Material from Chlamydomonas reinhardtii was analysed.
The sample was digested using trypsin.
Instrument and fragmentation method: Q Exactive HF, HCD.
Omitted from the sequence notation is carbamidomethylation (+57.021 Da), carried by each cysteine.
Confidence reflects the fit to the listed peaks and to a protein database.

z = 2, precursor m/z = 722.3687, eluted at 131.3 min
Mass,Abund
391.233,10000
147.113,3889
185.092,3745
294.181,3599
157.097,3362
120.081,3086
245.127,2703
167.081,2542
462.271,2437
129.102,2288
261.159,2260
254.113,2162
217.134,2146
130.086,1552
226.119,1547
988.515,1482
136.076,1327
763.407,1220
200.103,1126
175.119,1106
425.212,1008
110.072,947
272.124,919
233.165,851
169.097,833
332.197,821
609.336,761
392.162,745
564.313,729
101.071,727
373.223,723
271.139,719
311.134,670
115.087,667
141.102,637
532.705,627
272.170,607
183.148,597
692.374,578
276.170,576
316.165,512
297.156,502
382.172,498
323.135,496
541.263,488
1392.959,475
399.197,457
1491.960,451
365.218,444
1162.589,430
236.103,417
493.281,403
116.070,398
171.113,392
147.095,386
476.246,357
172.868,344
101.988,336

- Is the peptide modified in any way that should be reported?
  No.

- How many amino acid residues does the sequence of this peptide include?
  Its length is 14 residues.

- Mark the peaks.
  101.07 = imm Q, 120.08 = imm F, 129.10 = y1-H2O, 130.09 = y1-NH3, 147.11 = y1, 157.10 = a2, 167.08 = b2-H2O, 185.09 = b2, 254.11 = int. SPS-H2O, 271.14 = int. AQA, 272.12 = int. SPS, 276.17 = y2-H2O, 294.18 = y2, 297.16 = int. PQA, 365.22 = y3, 399.20 = int. QAQA, 425.21 = int. PQAQ, 476.25 = y4-NH3, 493.28 = y4, 564.31 = y5, 692.37 = y6, 763.41 = y7, 988.52 = y9, 1162.59 = y11

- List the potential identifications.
  PSPSSPQAQAQAFK [0.99]

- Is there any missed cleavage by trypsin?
  No, none.

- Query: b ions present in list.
  b2.

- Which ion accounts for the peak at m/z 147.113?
  The peak at m/z 147.113 comes from y1, that is, the last residue (K), charge 1+.

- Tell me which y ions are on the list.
  y1, y2, y3, y4, y5, y6, y7, y9 and y11.